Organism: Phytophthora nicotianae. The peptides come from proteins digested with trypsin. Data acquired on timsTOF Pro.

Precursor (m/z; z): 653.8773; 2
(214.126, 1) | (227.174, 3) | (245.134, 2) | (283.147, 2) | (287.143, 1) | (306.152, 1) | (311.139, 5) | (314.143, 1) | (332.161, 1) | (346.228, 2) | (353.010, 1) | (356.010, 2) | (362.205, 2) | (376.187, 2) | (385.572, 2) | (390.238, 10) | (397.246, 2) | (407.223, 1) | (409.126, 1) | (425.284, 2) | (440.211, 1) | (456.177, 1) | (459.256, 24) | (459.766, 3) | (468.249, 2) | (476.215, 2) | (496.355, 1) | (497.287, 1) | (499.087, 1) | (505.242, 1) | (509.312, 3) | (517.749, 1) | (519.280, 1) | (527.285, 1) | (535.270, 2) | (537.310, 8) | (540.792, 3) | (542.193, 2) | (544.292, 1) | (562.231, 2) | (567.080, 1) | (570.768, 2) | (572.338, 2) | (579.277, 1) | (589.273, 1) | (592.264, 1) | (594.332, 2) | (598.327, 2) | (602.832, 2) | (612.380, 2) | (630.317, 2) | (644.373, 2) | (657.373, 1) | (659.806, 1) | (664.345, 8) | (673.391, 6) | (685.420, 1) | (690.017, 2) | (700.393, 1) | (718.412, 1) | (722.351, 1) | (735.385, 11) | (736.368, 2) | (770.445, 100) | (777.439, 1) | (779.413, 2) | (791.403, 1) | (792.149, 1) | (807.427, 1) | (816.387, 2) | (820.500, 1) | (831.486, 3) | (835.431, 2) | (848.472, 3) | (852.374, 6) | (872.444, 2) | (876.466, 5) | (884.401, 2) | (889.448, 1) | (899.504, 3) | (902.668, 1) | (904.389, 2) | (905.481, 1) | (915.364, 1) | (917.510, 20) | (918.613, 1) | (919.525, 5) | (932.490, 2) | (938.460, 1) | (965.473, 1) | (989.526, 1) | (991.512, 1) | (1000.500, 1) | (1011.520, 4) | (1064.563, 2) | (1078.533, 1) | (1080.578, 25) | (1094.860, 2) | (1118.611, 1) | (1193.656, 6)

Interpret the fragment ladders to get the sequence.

Since the precursor at m/z 653.8773 has charge 2+, its neutral mass is 1305.740 Da.

y ions read from the C-terminal end; the starting point is water plus a proton (19.018):
y ion 362.205: +343.187 = an unresolved gap
y ion 459.256: +97.051 = P
y ion 572.338: +113.082 = L/I
y ion 673.391: +101.053 = T
y ion 770.445: +97.054 = P
y ion 917.510: +147.065 = F
y ion 1080.578: +163.068 = Y
y ion 1193.656: +113.078 = L/I
Step from the final y ion to the whole peptide (MH+): 113.09 = L/I

The b series is read from the N-terminus and starts from a proton (1.007):
b2 227.174: +226.167 = a gap consistent with L/I + L/I
b3 390.238: +163.064 = Y
b4 537.310: +147.072 = F

Together the steps give LLYFPTLP{343.187}, with each open stretch written as its mass. L is written for L/I.

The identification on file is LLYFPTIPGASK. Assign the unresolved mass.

GASK accounts for the 343.187 gap (calc. 343.186).
Total: 1305.733 Da calculated, 1305.740 Da from the precursor.

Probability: 0.99
Peak annotations: 362.205 is y4, 459.256 is y5, 572.338 is y6, 673.391 is y7, 770.445 is y8, 917.510 is y9, 1080.578 is y10, 540.792 is y10^2+, 1193.656 is y11, 227.174 is b2, 390.238 is b3, 537.310 is b4, 899.504 is y9-H2O, 509.312 is a4, 283.147 is internal-YF-CO, 311.139 is internal-YF